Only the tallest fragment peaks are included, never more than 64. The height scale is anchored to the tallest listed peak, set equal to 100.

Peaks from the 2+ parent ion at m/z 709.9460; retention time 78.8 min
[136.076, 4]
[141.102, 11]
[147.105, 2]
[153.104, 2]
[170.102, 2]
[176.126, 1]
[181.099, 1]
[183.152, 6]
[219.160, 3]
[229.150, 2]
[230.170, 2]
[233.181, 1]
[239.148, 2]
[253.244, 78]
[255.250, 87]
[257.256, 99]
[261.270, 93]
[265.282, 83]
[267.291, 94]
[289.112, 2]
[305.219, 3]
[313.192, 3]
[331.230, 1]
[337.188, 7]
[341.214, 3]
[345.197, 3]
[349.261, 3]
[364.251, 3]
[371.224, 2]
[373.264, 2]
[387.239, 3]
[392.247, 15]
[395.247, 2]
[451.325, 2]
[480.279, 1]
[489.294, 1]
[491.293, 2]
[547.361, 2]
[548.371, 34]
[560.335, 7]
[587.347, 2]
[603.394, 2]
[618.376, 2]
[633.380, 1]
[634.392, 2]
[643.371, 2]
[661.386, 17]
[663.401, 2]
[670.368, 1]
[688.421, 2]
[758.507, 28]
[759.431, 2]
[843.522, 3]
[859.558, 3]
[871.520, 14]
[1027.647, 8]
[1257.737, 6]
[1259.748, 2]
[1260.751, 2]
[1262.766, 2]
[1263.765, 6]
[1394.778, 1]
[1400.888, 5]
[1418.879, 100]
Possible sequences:
1) [TMTpro]-SPATPLPK[TMTpro] [99%]
Modified residues: a TMTpro tag on the N-terminus and a TMTpro tag on K8 | Elemental formula: C53[13C]14H113N11[15N]4O17 | Error: -1.1 ppm | Matched intensity: 27% | Precursor neutral mass: 1417.877 Da | Order not shown by the fragments: P5-L6
What each peak is: 364.251 -> a_1 | 392.247 -> b_1 | 451.325 -> y_1 | 489.294 -> b_2 | 548.371 -> y_2 | 560.335 -> b_3 | 643.371 -> b_4-H2O | 661.386 -> b_4 | 758.507 -> y_4 | 843.522 -> a_6 | 859.558 -> y_5 | 871.520 -> b_6 | 1027.647 -> y_7 | 1418.879 -> precursor

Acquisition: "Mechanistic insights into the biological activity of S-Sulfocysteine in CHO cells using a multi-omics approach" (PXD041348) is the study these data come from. The sample was obtained from Cricetulus griseus. Conditions of this sample: run type: fraction series; strain: CHO-K1 GS; material: cells; extract: tryptic peptides, high pH reversed-phase fraction; fraction: fraction 3. The protease here was trypsin. The mass spectrometer used for acquisition was timsTOF Pro.